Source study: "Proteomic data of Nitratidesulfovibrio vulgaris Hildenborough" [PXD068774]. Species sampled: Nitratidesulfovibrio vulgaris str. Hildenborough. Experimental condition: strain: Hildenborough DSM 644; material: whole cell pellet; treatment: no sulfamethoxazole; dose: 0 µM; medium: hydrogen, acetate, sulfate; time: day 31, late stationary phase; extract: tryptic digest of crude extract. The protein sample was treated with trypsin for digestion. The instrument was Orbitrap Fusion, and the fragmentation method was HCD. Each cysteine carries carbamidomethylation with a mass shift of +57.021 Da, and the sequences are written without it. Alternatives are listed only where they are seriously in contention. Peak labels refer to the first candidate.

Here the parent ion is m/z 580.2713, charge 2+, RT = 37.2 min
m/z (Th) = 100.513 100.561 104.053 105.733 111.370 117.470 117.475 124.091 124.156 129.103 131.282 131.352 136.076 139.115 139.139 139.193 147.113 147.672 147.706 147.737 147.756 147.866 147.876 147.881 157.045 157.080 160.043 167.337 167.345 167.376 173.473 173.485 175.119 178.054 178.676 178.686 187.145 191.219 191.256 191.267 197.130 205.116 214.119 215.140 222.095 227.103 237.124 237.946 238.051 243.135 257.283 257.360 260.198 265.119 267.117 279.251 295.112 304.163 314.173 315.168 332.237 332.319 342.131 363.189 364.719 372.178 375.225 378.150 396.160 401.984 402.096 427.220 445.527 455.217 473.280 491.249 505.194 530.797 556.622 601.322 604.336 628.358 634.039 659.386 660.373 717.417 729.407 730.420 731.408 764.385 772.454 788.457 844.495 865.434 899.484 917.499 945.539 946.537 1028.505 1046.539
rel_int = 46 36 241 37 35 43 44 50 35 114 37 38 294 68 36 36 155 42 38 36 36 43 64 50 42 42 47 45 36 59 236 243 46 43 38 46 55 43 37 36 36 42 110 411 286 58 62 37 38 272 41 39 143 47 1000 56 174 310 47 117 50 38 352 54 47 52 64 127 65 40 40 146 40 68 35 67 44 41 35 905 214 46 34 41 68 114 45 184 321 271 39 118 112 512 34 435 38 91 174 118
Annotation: 147.113 -> y1 +K, 260.198 -> y2 +I, 375.225 -> y3 +D, 601.322 -> y5 +PE, 764.385 -> y6 +Y, 865.434 -> y7 +T, 1028.505 -> y8 +Y, 295.112 -> b2 +MY, 396.160 -> b3 +T, 129.103 -> y1-H2O, 378.150 -> b3-H2O, 267.117 -> a2, 342.131 -> PED internal, 455.217 -> PEDI internal, 505.194 -> YPED internal, 104.053 -> immonium M, 136.076 -> immonium Y
Proposed sequence: MYTYPEDIK, 99%
Modified residues: none
Monoisotopic mass: 1158.5267 Da
Precursor error: +1.2 ppm
Share of listed intensity explained: 41%
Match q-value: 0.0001
Species: Nitratidesulfovibrio vulgaris
Observed mass: 1158.528 Da
Order taken from the database: P5-E6